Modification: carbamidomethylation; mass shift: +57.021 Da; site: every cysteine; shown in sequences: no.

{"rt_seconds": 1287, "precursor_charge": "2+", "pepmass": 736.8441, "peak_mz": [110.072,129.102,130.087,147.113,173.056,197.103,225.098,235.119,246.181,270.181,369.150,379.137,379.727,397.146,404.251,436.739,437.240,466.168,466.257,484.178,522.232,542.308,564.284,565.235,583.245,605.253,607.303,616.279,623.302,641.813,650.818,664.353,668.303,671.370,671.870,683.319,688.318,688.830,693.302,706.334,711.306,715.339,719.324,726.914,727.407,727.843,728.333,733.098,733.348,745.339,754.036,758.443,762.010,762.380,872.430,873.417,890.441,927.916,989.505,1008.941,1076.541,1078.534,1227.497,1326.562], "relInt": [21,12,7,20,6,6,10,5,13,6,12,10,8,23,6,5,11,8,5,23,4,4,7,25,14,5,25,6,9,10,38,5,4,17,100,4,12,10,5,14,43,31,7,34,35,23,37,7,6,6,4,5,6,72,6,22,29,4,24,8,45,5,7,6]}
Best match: [+43.0058]-ESHSVQPTCSAVK
Chance of being right: 0.99
Molecular formula: C59H97N19O23S | Backbone bonds with an ion: 10 of 12 | Protein match: PR domain zinc finger protein 2 (PRDM2, Q13029) | Position in protein: 867-879 | Taxon: Homo sapiens | Precursor neutral mass: 1471.674 Da | Order taken from the database: P7-T8, S10-A11
Assigned peaks:
  762.380 y7
  1076.541 y10
  711.306 b6
  650.818 y12(2+)
  728.333 precursor-NH3(2+)
  890.441 y8
  607.303 y11(2+)
  565.235 b5-H2O
  989.505 y9
  484.178 b4
  727.843 precursor-H2O(2+)
  397.146 b3
  873.417 y8-NH3
  110.072 Imm-H
  147.113 y1
  583.245 b5
  246.181 y2
  369.150 a3
  129.102 y1-H2O
  641.813 y12-H2O(2+)
  225.098 int(SH)
  379.137 b3-H2O
  466.168 b4-H2O
  130.087 y1-NH3
  1227.497 b11
  564.284 y5
  173.056 b1
  1326.562 b12
  404.251 y4
  197.103 int(SH-CO)
  872.430 y8-H2O
  616.279 int(PTCSAV)
  605.253 b11-H2O(2+)

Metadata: Biological source: Homo sapiens. Peptides were produced with trypsin as the protease. Fragmentation: HCD.